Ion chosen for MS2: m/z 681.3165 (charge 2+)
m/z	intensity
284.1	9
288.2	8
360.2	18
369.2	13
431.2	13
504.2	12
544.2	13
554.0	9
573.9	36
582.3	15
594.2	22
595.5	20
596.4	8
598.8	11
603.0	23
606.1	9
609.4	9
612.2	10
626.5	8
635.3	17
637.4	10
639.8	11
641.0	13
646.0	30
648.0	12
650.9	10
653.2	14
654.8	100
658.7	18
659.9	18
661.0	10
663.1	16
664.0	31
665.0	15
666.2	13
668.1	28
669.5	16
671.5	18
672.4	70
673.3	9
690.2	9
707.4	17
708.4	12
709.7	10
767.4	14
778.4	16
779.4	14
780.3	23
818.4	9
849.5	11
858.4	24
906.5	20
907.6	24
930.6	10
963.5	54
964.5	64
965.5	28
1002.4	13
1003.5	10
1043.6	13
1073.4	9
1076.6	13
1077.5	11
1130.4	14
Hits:
#1 DC(cam)DLWQALQGR (highly likely, 90%)
Modifications: carbamidomethylation on C2
Monoisotopic mass: 1360.6194 Da
Share of listed intensity explained: 10%
Bond coverage: 5 of 10
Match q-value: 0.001
What each peak is:
m/z 360.2: y3
m/z 504.2: b4
m/z 544.2: y5
m/z 690.2: b5
m/z 818.4: b6
m/z 858.4: y7
m/z 1002.4: b8
m/z 1003.5: b8 13C
m/z 1130.4: b9

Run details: Digestion: trypsin. Fragmentation = CID. The fragment scans are low resolution (about ±0.5 m/z).